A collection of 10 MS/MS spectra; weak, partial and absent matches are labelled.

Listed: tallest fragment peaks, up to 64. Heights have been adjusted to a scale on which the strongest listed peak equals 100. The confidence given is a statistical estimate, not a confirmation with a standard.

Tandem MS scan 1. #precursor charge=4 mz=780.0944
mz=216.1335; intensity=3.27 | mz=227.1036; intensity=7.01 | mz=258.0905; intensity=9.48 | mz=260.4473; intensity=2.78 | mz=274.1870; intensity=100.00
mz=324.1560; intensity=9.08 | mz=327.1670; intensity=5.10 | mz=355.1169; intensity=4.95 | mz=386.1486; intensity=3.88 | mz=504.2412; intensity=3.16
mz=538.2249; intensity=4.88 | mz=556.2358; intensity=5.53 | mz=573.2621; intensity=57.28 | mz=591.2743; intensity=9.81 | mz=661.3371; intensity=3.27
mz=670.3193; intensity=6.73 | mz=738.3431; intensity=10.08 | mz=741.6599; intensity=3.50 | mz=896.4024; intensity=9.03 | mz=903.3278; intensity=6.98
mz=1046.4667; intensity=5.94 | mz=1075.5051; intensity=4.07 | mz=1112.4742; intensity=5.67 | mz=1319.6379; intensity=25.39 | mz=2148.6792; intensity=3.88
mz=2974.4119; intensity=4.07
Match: [Acetyl]-SSKNNPPEPC[Carbamidomethyl]QYC[Carbamidomethyl]GHPFSLHFSDDVR
Assignment confidence: 90%
Modified residues: acetylation on the N-terminus, carbamidomethylation on C10 and carbamidomethylation on C13 | Cleavages seen: 9 of 25 | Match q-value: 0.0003 | Protein: Uncharacterized protein (NVIE_1166, A0A060HQC7) | Residues whose order the peaks leave open: S1-N5, P7-E8, P9-H15, P16-F17, S18-H20, V25-R26
Peak annotations:
m/z 216.1335: internal SK
m/z 227.1036: internal PE
m/z 258.0905: internal PC[Carbamidomethyl]
m/z 274.1870: y2
m/z 324.1560: internal PPE
m/z 327.1670: b3-H2O
m/z 355.1169: internal C[Carbamidomethyl]GH
m/z 386.1486: internal PC[Carbamidomethyl]Q
m/z 504.2412: y4
m/z 556.2358: b5-NH3
m/z 573.2621: b5
m/z 591.2743: y5
m/z 670.3193: b6
m/z 738.3431: y6
m/z 896.4024: b8
m/z 1075.5051: y9
m/z 1319.6379: y11

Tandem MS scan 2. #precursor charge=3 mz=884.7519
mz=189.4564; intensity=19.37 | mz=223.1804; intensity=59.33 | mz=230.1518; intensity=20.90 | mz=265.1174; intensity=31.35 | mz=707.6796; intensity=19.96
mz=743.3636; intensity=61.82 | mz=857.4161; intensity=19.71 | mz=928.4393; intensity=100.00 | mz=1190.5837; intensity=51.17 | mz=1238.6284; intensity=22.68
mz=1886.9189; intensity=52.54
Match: EYTKDEPPAESSKYVANPADEGVR
Assignment confidence: 60%
Peak annotations:
m/z 265.1174: a2
m/z 743.3636: y7
m/z 857.4161: y8
m/z 928.4393: y9
m/z 1190.5837: y11
m/z 1886.9189: y18

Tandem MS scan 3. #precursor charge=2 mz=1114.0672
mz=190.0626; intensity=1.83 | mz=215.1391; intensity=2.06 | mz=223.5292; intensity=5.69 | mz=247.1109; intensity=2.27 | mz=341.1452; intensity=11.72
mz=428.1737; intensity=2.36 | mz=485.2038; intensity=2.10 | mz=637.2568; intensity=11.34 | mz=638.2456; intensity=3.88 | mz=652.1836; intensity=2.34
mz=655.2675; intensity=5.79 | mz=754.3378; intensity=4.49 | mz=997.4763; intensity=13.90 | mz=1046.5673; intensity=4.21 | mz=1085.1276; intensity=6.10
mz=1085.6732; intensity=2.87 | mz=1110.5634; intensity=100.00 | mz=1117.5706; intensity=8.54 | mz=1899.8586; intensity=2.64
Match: M[Oxidation]VAQAEHTLIPNESGSTVITI
Assignment confidence: 60%
Peak annotations:
m/z 215.1391: y2-H2O
m/z 247.1109: b2
m/z 341.1452: internal PNE
m/z 997.4763: b9
m/z 1046.5673: b10-CH4SO
m/z 1110.5634: b10
m/z 1117.5706: y11

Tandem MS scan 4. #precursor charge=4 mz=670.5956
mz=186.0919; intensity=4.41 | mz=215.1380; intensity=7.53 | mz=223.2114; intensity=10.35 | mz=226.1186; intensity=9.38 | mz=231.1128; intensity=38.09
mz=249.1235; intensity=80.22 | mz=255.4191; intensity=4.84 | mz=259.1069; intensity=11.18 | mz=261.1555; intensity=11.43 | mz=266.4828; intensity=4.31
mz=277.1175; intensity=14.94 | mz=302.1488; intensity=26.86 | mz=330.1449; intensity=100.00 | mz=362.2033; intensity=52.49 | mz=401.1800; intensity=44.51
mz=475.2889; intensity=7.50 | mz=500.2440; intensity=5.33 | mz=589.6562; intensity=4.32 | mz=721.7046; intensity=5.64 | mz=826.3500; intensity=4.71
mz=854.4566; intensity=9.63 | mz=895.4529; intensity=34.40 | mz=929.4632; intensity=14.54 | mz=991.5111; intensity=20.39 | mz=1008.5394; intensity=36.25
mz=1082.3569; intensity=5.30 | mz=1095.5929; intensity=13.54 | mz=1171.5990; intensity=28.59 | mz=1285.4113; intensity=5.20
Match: EFAAVAIRPEMVGHYLGEYAITNK
Assignment confidence: 90%
Modified residues: none | Cleavages seen: 7 of 23 | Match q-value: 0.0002 | Protein: Small ribosomal subunit protein uS19 (rps19p, A0A060HH67) | Residues whose order the peaks leave open: E1-F2, A3-H14, G17-A20, N23-K24
Peak annotations:
m/z 215.1380: internal IT
m/z 249.1235: a2
m/z 259.1069: b2-H2O
m/z 261.1555: y2
m/z 277.1175: b2
m/z 330.1449: b3-H2O
m/z 362.2033: y3
m/z 401.1800: b4-H2O
m/z 475.2889: y4
m/z 895.4529: y8
m/z 991.5111: y9-NH3
m/z 1008.5394: y9
m/z 1171.5990: y10

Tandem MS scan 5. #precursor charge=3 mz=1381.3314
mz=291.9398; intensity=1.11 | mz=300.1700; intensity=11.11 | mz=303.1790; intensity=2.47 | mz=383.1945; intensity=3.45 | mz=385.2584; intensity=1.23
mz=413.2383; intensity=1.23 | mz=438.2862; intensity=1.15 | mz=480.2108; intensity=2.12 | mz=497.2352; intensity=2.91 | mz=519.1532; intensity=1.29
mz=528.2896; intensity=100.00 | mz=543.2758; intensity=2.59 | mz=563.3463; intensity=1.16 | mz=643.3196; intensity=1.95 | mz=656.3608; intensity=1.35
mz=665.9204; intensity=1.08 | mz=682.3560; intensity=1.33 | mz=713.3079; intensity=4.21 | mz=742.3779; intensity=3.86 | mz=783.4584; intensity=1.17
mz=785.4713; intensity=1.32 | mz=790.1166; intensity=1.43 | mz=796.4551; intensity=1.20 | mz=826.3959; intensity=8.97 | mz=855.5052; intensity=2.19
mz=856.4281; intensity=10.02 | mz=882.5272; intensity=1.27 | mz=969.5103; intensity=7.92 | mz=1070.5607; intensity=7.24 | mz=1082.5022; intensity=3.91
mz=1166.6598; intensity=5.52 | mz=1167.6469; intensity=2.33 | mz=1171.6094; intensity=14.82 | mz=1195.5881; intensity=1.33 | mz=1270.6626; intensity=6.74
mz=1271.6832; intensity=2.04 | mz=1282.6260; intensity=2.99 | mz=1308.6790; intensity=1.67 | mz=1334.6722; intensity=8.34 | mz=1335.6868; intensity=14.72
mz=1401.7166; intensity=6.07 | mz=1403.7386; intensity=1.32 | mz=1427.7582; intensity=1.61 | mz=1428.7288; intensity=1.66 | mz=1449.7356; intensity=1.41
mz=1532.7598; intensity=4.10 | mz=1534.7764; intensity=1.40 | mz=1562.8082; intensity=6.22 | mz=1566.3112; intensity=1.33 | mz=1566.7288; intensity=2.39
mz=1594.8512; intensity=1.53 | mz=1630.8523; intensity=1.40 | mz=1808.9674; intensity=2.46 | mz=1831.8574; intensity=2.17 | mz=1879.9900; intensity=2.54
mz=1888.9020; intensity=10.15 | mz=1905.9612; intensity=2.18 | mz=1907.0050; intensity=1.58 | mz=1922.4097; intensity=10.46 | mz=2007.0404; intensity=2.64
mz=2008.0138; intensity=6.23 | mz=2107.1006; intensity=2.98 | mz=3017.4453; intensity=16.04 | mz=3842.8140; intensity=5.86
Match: IWPGDLNSEIGQALLNC[Carbamidomethyl]DEKGPAMMMVTTINVDPQAGR
Assignment confidence: 90%
Modified residues: carbamidomethylation on C17 | Cleavages seen: 15 of 37 | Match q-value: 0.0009 | Protein: Elongation factor 2 (fusA, A0A060HQK7) | Residues whose order the peaks leave open: I1-W2, P3-L6, N7-I10, G11-K20, G21-M24, P34-Q35, A36-R38
Peak annotations:
m/z 300.1700: b2
m/z 303.1790: y3
m/z 383.1945: internal PGDL
m/z 497.2352: internal PGDLN
m/z 519.1532: internal NC[Carbamidomethyl]DE
m/z 528.2896: y5
m/z 643.3196: y6
m/z 682.3560: b6
m/z 742.3779: y7
m/z 856.4281: y8
m/z 969.5103: y9
m/z 1070.5607: y10
m/z 1171.6094: y11
m/z 1195.5881: b22-H2O^2
m/z 1270.6626: y12
m/z 1401.7166: y13
m/z 1532.7598: y14
m/z 1888.9020: y18
m/z 3017.4453: y28
m/z 3842.8140: y36

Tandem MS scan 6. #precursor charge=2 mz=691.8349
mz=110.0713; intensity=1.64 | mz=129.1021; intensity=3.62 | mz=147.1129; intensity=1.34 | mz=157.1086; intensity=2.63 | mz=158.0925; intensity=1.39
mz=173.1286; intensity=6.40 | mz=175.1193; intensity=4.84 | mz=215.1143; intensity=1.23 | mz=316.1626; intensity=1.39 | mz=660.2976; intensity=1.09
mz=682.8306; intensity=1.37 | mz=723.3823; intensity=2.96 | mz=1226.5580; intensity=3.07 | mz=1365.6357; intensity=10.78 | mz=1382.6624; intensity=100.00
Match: RGWMEFGSVTGR
Assignment confidence: 90%
Modified residues: none | Cleavages seen: 3 of 11 | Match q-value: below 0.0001 | Protein: Adenylosuccinate synthetase (purA, A0A060HL88) | Residues whose order the peaks leave open: G2-E5, F6-G11
Peak annotations:
m/z 157.1086: y1-H2O
m/z 158.0925: y1-NH3
m/z 175.1193: y1
m/z 215.1143: y2-NH3
m/z 316.1626: y3-NH3
m/z 660.2976: b5
m/z 682.8306: parent-H2O^2
m/z 723.3823: y7
m/z 1226.5580: y11
m/z 1382.6624: parent

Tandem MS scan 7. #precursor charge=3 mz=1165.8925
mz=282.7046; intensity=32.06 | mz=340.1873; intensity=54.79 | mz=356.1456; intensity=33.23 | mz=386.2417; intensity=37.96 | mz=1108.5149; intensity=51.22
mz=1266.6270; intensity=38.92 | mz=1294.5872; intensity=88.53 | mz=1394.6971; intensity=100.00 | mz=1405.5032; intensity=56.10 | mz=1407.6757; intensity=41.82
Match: TLLFYNHYDVQPEEPLELWEDEPFSGTVK
Assignment confidence: 60%
Peak annotations:
m/z 340.1873: internal EPL
m/z 356.1456: internal PEE
m/z 386.2417: y4-H2O
m/z 1108.5149: y10
m/z 1266.6270: b10
m/z 1294.5872: y11
m/z 1394.6971: b11
m/z 1407.6757: y12

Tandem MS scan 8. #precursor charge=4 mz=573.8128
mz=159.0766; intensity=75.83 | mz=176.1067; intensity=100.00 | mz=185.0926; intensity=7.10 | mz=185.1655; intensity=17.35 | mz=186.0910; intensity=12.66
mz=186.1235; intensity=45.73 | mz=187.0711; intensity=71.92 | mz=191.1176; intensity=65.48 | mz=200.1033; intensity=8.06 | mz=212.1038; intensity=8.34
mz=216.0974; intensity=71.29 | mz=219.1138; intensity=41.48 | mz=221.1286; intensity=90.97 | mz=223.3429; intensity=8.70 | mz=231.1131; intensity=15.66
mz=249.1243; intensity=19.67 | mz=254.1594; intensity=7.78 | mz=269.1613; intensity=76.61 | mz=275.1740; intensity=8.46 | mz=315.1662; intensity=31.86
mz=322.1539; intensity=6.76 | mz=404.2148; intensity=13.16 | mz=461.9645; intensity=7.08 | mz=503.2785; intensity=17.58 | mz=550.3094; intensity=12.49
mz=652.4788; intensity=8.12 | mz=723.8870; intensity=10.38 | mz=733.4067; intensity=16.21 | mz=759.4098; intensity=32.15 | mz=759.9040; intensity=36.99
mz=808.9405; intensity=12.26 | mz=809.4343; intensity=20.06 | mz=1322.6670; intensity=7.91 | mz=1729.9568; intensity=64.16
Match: FTTNVLVASVRHPMHVVEAGK
Assignment confidence: 90%
Modified residues: none | Cleavages seen: 8 of 20 | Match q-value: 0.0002 | Protein: Probable transaldolase (tal, A0A060HKM8) | Residues whose order the peaks leave open: F1-T2, T3-V5, S9-V16, A19-K21
Peak annotations:
m/z 186.1235: y2-H2O
m/z 221.1286: a2
m/z 231.1131: b2-H2O
m/z 249.1243: b2
m/z 275.1740: y3
m/z 315.1662: internal TNV
m/z 404.2148: y4
m/z 503.2785: y5
m/z 723.8870: y13^2
m/z 759.4098: y14^2
m/z 808.9405: y15^2
m/z 1729.9568: y16

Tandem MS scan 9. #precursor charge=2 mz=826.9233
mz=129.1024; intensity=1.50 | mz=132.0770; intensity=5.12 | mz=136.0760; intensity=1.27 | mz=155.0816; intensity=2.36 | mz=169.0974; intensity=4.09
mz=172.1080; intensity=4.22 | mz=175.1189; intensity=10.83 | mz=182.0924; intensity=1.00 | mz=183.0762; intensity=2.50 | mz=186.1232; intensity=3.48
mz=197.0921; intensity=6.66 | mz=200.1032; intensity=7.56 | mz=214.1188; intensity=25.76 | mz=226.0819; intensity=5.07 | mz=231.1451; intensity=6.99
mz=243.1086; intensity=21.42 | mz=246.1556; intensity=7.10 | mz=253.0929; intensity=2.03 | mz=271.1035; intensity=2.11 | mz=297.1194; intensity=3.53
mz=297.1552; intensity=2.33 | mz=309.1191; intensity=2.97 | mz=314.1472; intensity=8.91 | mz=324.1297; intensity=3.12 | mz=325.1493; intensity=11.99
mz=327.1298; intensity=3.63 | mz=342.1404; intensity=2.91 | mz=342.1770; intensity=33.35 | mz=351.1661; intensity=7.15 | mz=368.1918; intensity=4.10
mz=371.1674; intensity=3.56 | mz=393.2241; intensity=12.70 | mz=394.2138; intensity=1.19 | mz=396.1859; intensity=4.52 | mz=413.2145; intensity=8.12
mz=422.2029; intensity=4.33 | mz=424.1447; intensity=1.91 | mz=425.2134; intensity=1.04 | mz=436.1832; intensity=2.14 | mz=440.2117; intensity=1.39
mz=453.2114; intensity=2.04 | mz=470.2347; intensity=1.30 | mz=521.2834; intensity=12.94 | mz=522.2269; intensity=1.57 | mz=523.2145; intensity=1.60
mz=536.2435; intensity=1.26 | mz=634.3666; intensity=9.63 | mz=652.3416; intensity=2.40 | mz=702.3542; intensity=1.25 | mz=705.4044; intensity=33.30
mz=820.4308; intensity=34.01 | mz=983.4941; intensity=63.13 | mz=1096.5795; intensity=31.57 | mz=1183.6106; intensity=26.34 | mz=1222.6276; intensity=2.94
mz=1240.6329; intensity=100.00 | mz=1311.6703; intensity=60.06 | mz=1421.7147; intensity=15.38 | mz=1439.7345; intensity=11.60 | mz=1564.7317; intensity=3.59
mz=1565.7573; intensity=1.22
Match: VNQAGSLYDALQFAR
Assignment confidence: 99%
Modified residues: none | Cleavages seen: 13 of 14 | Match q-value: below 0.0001 | Protein: Enolase (eno, A0A060HIS3) | Residues whose order the peaks leave open: V1-N2
Peak annotations:
m/z 136.0760: imm Y
m/z 172.1080: internal QA-CO
m/z 175.1189: y1
m/z 186.1232: a2
m/z 197.0921: b2-NH3
m/z 200.1032: internal QA
m/z 214.1188: b2
m/z 243.1086: internal NQ
m/z 246.1556: y2
m/z 314.1472: internal NQA
m/z 325.1493: b3-NH3
m/z 342.1770: b3
m/z 371.1674: internal NQAG
m/z 393.2241: y3
m/z 396.1859: b4-NH3
m/z 413.2145: b4
m/z 453.2114: b5-NH3
m/z 470.2347: b5
m/z 521.2834: y4
m/z 634.3666: y5
m/z 652.3416: b7-H2O
m/z 705.4044: y6
m/z 820.4308: y7
m/z 983.4941: y8
m/z 1096.5795: y9
m/z 1183.6106: y10
m/z 1222.6276: y11-H2O
m/z 1240.6329: y11
m/z 1311.6703: y12
m/z 1421.7147: y13-H2O
m/z 1439.7345: y13

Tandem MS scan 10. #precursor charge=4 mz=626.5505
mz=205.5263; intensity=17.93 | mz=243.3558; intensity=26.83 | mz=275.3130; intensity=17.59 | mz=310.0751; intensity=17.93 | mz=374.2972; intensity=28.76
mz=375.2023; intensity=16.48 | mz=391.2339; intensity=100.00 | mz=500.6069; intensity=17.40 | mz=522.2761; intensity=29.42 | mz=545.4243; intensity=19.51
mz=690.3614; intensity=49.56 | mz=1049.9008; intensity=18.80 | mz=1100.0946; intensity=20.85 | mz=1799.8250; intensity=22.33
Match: FC[Carbamidomethyl]PDHYDVYFKEVIPAMPFK
Assignment confidence: 60%
Peak annotations:
m/z 391.2339: y3
m/z 522.2761: y4
m/z 690.3614: y6

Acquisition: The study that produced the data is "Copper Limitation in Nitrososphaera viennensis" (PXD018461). The sample was sourced from Nitrososphaera viennensis EN76. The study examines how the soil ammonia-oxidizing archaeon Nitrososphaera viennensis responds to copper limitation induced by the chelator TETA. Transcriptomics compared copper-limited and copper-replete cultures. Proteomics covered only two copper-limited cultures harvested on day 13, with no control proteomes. The digesting enzyme was trypsin. Which instrument? Q Exactive Plus. Peaks come from MaxQuant's processed lists, in which most multiply charged fragments are given as 1+.